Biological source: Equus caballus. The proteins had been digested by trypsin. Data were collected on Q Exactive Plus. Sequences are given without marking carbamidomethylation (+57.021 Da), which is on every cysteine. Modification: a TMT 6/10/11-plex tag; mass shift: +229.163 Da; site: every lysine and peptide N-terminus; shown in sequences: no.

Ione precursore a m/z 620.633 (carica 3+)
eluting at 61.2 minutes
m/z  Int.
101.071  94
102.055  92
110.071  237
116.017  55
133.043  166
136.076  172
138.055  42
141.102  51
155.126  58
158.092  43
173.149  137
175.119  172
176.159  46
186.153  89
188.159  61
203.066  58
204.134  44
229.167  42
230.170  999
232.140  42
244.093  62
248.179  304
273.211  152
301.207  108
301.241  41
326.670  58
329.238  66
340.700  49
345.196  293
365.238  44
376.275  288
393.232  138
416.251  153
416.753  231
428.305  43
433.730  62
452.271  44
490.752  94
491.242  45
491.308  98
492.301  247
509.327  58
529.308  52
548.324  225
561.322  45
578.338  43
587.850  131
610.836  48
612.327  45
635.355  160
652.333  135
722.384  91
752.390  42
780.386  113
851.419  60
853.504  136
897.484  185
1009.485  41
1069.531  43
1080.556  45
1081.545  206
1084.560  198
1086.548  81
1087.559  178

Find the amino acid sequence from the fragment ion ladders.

Given a precursor m/z of 620.633 and a charge of 3+, the neutral mass equals 1858.877 Da.

y series, read from the C-terminus, starting from water plus a proton (19.018):
y1 376.275: +357.257 = K(+229.16)
y2 491.308: +115.033 = D
y3 548.324: +57.016 = G
y4 635.355: +87.031 = S
y5 722.384: +87.029 = S
Remainder from the last y ion to MH+: 1137.50 = an open gap

Reading the b ions from the N-terminus, with a proton (1.007) as the start:
b1 393.232: +392.225 = Y with the terminal +229.16
b2 492.301: +99.069 = V
b3 652.333: +160.032 = C(+57.02)
b4 780.386: +128.053 = Q
b5 851.419: +71.033 = A

Given the precursor mass, the b ion at 851.419 and the y ion at 722.384 break bonds that are 287.09 apart: an open gap

Putting the steps together: YVCQA[gap 287.09]SSGDK. This is not a full sequence.

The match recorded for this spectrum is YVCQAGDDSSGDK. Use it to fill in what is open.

The gap of 287.09 is GDD, calculated 287.075.
Peptide mass: 1858.877 Da (calculated).

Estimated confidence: 99%
Interpreted peaks:
m/z 101.071: imm Q
m/z 133.043: imm C(cam)
m/z 136.076: imm Y
m/z 230.170: whole tag
m/z 244.093: int(AGD)
m/z 365.238: a1
m/z 376.275: y1
m/z 393.232: b1
m/z 491.308: y2
m/z 492.301: b2
m/z 548.324: y3
m/z 635.355: y4
m/z 652.333: b3
m/z 722.384: y5
m/z 752.390: a4
m/z 780.386: b4
m/z 851.419: b5